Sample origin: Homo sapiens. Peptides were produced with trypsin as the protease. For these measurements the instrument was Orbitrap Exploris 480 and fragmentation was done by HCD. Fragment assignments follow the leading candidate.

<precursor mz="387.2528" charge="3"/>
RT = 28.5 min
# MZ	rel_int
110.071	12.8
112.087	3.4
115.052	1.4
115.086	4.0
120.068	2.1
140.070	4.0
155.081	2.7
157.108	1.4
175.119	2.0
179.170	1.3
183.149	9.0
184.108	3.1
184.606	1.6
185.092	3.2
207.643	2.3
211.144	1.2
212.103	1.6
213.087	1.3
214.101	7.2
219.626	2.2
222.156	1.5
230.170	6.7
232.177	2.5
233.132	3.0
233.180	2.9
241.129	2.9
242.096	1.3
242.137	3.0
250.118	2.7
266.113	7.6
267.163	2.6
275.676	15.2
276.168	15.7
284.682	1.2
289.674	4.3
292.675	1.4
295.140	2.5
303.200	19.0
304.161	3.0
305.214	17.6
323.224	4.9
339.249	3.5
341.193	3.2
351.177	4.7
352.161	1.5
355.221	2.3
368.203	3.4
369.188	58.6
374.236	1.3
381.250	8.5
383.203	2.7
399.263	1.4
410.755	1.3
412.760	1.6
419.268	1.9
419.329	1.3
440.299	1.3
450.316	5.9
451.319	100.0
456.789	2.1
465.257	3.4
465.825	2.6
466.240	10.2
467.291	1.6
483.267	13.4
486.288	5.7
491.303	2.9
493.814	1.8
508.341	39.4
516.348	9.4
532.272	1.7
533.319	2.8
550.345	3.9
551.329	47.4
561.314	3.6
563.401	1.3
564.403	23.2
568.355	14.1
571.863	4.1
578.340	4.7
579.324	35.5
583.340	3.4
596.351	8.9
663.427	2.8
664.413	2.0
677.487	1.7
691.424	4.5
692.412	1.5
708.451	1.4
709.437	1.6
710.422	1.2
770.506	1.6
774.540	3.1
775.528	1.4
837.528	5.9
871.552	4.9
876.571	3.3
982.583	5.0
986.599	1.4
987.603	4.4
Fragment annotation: 451.32 = y1 | 564.40 = y2 | 677.49 = y3 | 339.25 = y3++ | 774.54 = y4 | 465.83 = y5++ | 516.35 = y6++ | 483.27 = b4 | 242.14 = b4++ | 596.35 = b5 | 709.44 = b6 | 355.22 = b6++ | 212.10 = b2-H2O | 213.09 = b2-NH3 | 368.20 = b3-H2O | 369.19 = b3-NH3 | 184.61 = b3-H2O++ | 465.26 = b4-H2O | 466.24 = b4-NH3 | 233.13 = b4-H2O++ | 578.34 = b5-H2O | 579.32 = b5-NH3 | 289.67 = b5-H2O++ | 691.42 = b6-H2O | 692.41 = b6-NH3 | 568.36 = a5 | 381.25 = precursor-H2O+++ | 183.15 = internal-PI-CO | 211.14 = internal-PI | 112.09 = immonium R-NH3 | 305.21 = cleaved tag
Top candidate: QTRPILK[+304.2071] - confident
Monoisotopic mass: 1158.7409 Da
Precursor mass error: -3.8 ppm
Backbone bonds with an ion: 6 of 6
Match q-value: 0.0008
Neutral mass: 1158.737 Da
Order taken from the database: none